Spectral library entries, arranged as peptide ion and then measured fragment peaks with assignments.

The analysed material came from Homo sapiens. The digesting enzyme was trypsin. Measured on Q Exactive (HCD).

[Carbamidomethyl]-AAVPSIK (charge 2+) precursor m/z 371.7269
101.0711 Th, 100 a1
444.2819 Th, 77 y4
172.1081 Th, 77 a2
285.0099 Th, 68
355.0702 Th, 49
200.1031 Th, 44 b2
155.0816 Th, 33
529.3097 Th, 33
543.3506 Th, 27 y5
185.1650 Th, 26
127.0867 Th, 19
147.1129 Th, 17 y1
129.1024 Th, 14 y1-H2O
185.0922 Th, 14 internal PS
614.3883 Th, 14 y6
260.1971 Th, 14 y2
280.1658 Th, 13 internal PSI-H2O
303.0205 Th, 12
133.0860 Th, 12
347.2288 Th, 10 y3
130.0864 Th, 9 y1-NH3
143.1179 Th, 8
268.9785 Th, 8
298.1761 Th, 8 internal PSI
129.0548 Th, 8
167.0815 Th, 8 internal PS-H2O
347.9614 Th, 8
426.2707 Th, 7 y4-H2O
147.0654 Th, 7
226.1555 Th, 7
173.1285 Th, 6
213.1599 Th, 6
312.1661 Th, 6
299.0614 Th, 5
197.1286 Th, 5 internal VP
428.2624 Th, 5
111.0443 Th, 5
299.1721 Th, 5 b3
329.1884 Th, 5
115.9643 Th, 4
284.1613 Th, 4 internal VPS
210.1492 Th, 4
525.3406 Th, 4 y5-H2O
357.2132 Th, 4
169.1337 Th, 4 internal VP-CO
175.1196 Th, 4
157.0972 Th, 4 internal PS-CO
354.2404 Th, 4
101.0601 Th, 4
120.0810 Th, 3
642.3964 Th, 3
254.1496 Th, 3
177.1134 Th, 3
136.0760 Th, 3
266.1497 Th, 3 internal VPS-H2O
167.0557 Th, 3
369.2515 Th, 3
626.3889 Th, 3
397.2444 Th, 3 internal VPSI
227.1759 Th, 3
270.1819 Th, 3
155.1179 Th, 3
140.1432 Th, 3
337.2162 Th, 2
Conf.: 0.85

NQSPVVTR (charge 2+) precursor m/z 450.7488
571.3566 Th, 100 y5
658.3885 Th, 90 y6
132.0768 Th, 71
226.0822 Th, 58 b2-NH3
243.1087 Th, 58 b2
209.0557 Th, 23
276.1666 Th, 22 y2
175.1190 Th, 21 y1
375.2348 Th, 20 y3
296.0873 Th, 16
286.1816 Th, 14 y5 2+
115.0503 Th, 14
330.1409 Th, 12 b3
474.3039 Th, 10 y4
198.0875 Th, 9
796.4315 Th, 9
197.1285 Th, 9 internal PV
295.1037 Th, 9
433.1639 Th, 8
267.1087 Th, 8
184.0716 Th, 8
433.7227 Th, 7
169.1335 Th, 7 internal PV-CO
313.1130 Th, 7 b3-NH3
285.1190 Th, 6
254.0772 Th, 6
433.2290 Th, 5
181.0608 Th, 5
424.7173 Th, 5
172.0713 Th, 5
259.1409 Th, 5 y2-NH3
769.4200 Th, 5 y7-NH3
171.0766 Th, 5
101.0711 Th, 5 immonium Q
284.1606 Th, 5 internal SPV
384.7226 Th, 4 y7-H2O 2+
250.0814 Th, 4
129.1023 Th, 4
225.0986 Th, 4 b2-H2O
215.1142 Th, 4 a2
279.0598 Th, 4
278.0767 Th, 4
312.1300 Th, 4 b3-H2O
358.2088 Th, 4 y3-NH3
554.3321 Th, 4 y5-NH3
268.0915 Th, 4
158.0926 Th, 4 y1-NH3
640.3780 Th, 4 y6-H2O
296.1959 Th, 4 internal PVV
641.3663 Th, 4 y6-NH3
228.0979 Th, 3
140.1435 Th, 3
120.0808 Th, 3
425.2126 Th, 3
403.7121 Th, 3
251.0666 Th, 3
130.1591 Th, 3
116.0707 Th, 3
416.2025 Th, 3
628.3759 Th, 3
320.6918 Th, 2 y6-H2O 2+
187.1433 Th, 2
271.1037 Th, 2
265.0926 Th, 2
Conf.: 0.99